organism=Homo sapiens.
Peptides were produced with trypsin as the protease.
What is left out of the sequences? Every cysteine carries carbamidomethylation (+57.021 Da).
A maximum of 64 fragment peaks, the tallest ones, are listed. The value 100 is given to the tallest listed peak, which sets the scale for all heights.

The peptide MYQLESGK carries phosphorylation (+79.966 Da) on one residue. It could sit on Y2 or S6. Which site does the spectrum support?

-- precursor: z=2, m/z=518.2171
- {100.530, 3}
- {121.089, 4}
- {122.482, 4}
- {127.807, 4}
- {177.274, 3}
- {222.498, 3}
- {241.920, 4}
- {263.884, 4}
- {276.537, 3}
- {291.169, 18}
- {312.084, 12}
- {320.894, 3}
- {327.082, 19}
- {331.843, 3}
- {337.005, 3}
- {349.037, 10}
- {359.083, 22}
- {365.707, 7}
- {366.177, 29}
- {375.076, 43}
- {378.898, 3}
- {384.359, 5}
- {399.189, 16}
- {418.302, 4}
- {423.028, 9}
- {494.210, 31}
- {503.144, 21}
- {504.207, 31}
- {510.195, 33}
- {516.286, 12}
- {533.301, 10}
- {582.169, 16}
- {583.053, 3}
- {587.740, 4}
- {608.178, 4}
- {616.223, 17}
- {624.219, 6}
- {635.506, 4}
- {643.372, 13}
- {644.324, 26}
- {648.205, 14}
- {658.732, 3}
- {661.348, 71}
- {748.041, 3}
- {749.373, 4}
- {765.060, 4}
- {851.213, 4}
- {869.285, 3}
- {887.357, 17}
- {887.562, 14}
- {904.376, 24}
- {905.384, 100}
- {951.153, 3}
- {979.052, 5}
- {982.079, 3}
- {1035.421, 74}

The site is Y2, that is, MY[+79.9663]QLESGK. When tested against b2 at 375.076, b3 at 503.144 and y6 at 661.348, the placement at Y2 holds and the placement at S6 does not.

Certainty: 99%
Peak identities: 291.169 y3, 375.076 b2, 503.144 b3, 533.301 y5, 616.223 b4, 644.324 y6-NH3, 661.348 y6, 887.357 y7-NH3, 904.376 y7, 1035.421 parent